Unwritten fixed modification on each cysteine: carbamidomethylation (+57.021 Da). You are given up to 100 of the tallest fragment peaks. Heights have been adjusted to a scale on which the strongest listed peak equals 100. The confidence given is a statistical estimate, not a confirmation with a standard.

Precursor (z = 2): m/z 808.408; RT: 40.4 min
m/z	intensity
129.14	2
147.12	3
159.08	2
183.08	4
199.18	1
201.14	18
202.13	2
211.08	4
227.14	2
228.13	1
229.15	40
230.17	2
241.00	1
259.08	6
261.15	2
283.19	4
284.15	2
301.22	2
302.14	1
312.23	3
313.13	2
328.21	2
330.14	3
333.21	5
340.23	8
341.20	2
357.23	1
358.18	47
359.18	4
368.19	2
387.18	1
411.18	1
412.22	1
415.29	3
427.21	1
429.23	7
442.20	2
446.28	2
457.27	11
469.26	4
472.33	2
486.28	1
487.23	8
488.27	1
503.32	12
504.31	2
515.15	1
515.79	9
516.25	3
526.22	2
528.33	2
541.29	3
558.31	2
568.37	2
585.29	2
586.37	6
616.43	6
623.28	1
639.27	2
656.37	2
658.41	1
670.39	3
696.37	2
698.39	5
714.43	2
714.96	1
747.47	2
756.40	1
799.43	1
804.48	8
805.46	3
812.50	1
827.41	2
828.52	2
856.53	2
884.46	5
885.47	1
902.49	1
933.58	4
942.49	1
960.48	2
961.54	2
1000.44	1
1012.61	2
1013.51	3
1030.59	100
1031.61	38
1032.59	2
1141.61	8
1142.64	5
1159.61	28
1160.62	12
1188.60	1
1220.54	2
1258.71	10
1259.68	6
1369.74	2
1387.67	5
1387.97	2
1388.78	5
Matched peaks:
y1 +K	147.12
y2 +W	333.21
y3 +L	446.28
y4 +G	503.32
y5 +I	616.43
y7 +GM	804.48
y8 +E	933.58
y9 +P	1030.59
y9^2	515.79
y10 +E	1159.61
y11 +V	1258.71
y12 +E	1387.67
b2 +VE	229.15
b3 +E	358.18
b4 +V	457.27
b5 +E	586.37
y9-NH3	1013.51
y10-H2O	1141.61
y12-H2O	1369.74
b2-H2O	211.08
b3-H2O	340.23
a2	201.14
a3	330.14
a5	558.31
b3 M+1	359.18
y4 M+1	504.31
y7 M+1	805.46
y9 M+1	1031.61
y10 M+1	1160.62
y11 M+1	1259.68
Sequences that fit:
* VEEVEPEGMIGLWK (confidence 99%)
Modifications: none
Chemical formula: C73H114N16O23S
Calculated monoisotopic mass: 1614.7963 Da
Bond coverage: 11 of 13
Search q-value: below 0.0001
Species: Nitrosopumilus maritimus
Observed mass: 1614.801 Da
Residues whose order the peaks leave open: V1-E2, G8-M9

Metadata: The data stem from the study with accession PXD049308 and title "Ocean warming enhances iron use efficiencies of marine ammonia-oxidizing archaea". Sample source (organism): Nitrosopumilus maritimus SCM1. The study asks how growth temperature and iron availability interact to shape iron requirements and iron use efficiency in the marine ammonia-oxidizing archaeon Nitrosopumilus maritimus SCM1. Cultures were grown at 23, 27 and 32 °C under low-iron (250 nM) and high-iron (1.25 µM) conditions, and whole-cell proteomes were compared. Experimental condition: strain: SCM1; material: whole cells; medium: trace metal clean medium with 1 mM ammonia. The peptides result from digestion with trypsin. Spectrometer: Orbitrap Fusion. Low-resolution MS/MS; allow 0.5 m/z on fragment masses.